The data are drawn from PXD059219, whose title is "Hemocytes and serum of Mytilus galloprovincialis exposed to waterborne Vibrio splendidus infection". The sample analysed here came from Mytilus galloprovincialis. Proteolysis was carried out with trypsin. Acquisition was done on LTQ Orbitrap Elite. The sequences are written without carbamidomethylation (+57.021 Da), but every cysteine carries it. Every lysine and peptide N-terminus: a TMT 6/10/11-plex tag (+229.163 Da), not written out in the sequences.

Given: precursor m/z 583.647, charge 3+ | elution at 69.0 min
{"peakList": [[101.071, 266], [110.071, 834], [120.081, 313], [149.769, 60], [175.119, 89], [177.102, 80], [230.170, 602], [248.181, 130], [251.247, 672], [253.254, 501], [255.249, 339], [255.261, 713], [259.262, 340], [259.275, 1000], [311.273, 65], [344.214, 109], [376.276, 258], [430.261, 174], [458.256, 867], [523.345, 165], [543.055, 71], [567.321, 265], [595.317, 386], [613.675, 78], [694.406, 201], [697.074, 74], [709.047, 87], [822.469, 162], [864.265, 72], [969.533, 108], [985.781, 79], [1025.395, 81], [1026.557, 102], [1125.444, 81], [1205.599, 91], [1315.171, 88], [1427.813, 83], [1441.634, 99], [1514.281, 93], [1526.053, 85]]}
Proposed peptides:
1. NNHQGFGAGNFK (prob. 99%)
Calculated mass: 1747.9160 Da
Explained intensity: 48%
Protein: 4-hydroxyphenylpyruvate dioxygenase (MGAL_10B086676, A0A8B6BF89)
Protein positions: 270-281
Peaks accounted for: {"376.276": "y1 +K", "523.345": "y2 +F", "694.406": "y4 +GN", "822.469": "y6 +GA", "969.533": "y7 +F", "1026.557": "y8 +G", "344.214": "b1 +N", "458.256": "b2 +N", "595.317": "b3 +H", "430.261": "a2", "567.321": "a3", "101.071": "immonium Q", "110.071": "immonium H", "120.081": "immonium F", "230.170": "intact tag"}